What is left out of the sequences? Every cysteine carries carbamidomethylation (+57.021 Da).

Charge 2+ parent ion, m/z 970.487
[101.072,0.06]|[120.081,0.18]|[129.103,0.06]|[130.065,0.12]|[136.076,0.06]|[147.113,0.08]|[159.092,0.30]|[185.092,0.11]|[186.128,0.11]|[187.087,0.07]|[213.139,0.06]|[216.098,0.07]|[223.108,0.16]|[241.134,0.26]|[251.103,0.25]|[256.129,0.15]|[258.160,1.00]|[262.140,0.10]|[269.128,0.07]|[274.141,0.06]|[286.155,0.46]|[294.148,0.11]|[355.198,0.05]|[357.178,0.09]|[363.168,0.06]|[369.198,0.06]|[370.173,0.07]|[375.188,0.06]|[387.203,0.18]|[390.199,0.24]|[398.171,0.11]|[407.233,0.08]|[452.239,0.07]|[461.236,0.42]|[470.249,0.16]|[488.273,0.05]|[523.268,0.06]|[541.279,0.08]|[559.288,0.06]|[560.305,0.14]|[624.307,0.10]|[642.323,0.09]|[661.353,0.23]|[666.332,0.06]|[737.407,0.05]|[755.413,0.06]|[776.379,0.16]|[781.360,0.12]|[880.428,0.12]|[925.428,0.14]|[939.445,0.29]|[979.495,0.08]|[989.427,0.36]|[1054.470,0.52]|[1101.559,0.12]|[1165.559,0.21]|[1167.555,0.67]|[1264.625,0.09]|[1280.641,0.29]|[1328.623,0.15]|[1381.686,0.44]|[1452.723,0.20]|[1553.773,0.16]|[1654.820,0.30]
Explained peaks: a2 at 258.160, y11 at 1167.555, y10 at 1054.470, b2 at 286.155, y13 at 1381.686, y5 at 461.236, y16 at 1654.820, imm(W) at 159.092, y12 at 1280.641, y9 at 939.445, y4 at 390.199, y7 at 661.353, y14 at 1452.723, b3 at 387.203, y8 at 776.379, y15 at 1553.773, TTA-H2O internal at 256.129, y6 at 560.305, y2 at 262.140, b6-H2O at 642.323, b5-H2O at 541.279, y1 at 147.113, b7-H2O at 755.413, TTAT internal at 375.188, imm(Y) at 136.076, y1-H2O at 129.103, b5 at 559.288, TTA internal at 274.141
Call: WVTTATLLDYDTVAGADK (very high, 99%)
Mods: none
Chemical formula: C87H134N20O30
Theoretical neutral mass: 1938.9575 Da
Bond coverage: 15 of 17
Order not fixed by the main ion series: W1-V2, G15-A16
Apparently also in the isolation window: SYFSQYGEVVDCVIM[+15.9949]K (2+), giving b2 at 251.103, y2 at 294.148, b3 at 398.171, y3 at 407.233, y5 at 666.332, y6 at 781.360, y7 at 880.428, y8 at 979.495, y10 at 1165.559, y11 at 1328.623

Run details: The sample: organism: Gallus gallus; fraction: high-pH fraction 7. Digestion was done with trypsin. The instrument was Q Exactive, and the fragmentation method was HCD.